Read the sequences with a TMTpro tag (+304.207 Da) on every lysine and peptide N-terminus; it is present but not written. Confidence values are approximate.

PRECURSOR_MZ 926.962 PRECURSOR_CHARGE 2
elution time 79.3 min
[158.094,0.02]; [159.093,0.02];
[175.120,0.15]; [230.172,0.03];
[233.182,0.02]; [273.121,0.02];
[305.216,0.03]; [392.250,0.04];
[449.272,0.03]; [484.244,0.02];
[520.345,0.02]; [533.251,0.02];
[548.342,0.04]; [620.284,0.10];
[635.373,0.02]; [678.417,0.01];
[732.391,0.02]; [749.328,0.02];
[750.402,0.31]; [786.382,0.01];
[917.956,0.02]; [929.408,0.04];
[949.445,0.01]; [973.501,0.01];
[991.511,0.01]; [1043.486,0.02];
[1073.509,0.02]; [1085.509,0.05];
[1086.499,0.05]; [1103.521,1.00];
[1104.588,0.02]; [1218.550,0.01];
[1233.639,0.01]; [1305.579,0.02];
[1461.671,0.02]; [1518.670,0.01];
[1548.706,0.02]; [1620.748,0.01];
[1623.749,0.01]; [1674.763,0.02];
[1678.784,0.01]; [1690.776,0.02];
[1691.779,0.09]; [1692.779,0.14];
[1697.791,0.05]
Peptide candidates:
1. SGVSDPGSLESGWDR - secure, 99%
Chemical formula: C72[13C]7H122N20[15N]2O29
Share of listed intensity explained: 80%
Fragment matches: y1-NH3 at 158.09, imm(W) at 159.09, y1 at 175.12, y2-NH3 at 273.12, whole tag at 305.22, b1 at 392.25, b2 at 449.27, int PGSLE at 484.24, a3 at 520.35, y4 at 533.25, b3 at 548.34, y5 at 620.28, b4 at 635.37, b5-H2O at 732.39, y6 at 749.33, b5 at 750.40, precursor-H2O++ at 917.96, y8 at 949.45, b8-H2O at 973.50, b8 at 991.51, y10-H2O at 1085.51, y10-NH3 at 1086.50, y10 at 1103.52, b9 at 1104.59, y11 at 1218.55, b10 at 1233.64, y12 at 1305.58, y14 at 1461.67

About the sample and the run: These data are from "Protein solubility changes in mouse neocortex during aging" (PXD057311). Sample from Mus musculus. Sample details: run type: fraction series; material: neocortex; fraction: basic pH fraction 42. The digest was prepared with trypsin. How were the spectra acquired? On Orbitrap Exploris 480, using HCD.